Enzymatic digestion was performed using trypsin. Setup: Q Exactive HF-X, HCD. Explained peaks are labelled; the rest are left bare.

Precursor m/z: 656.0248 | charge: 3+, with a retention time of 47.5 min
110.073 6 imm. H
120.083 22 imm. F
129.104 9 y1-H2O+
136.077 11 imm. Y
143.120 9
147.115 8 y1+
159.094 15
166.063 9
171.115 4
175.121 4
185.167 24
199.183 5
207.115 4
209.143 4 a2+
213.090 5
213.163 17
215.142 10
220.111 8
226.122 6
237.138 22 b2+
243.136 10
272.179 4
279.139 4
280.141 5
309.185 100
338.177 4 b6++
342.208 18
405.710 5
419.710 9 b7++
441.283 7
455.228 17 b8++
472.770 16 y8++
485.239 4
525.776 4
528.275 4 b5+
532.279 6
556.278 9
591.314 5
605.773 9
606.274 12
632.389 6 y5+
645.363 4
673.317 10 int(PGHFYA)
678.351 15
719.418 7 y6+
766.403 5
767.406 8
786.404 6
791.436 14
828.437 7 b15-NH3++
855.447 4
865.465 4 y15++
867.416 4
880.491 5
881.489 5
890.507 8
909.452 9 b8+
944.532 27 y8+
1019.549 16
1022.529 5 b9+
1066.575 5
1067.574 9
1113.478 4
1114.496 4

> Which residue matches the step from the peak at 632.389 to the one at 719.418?
Delta = 87.029; match: serine (S) (residue mass 87.032).

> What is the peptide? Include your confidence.
VHPGHFYALPQSPQLFK
Match confidence: very high

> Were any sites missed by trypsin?
None.

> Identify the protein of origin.
Aspartate--tRNA ligase (aspS, A0AAW8RAH5, Carnobacterium divergens), residues 187 to 203 (shared; other genes: 1).

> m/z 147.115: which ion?
m/z 147.115 corresponds to y1+, i.e. the last residue (K), charge 1+.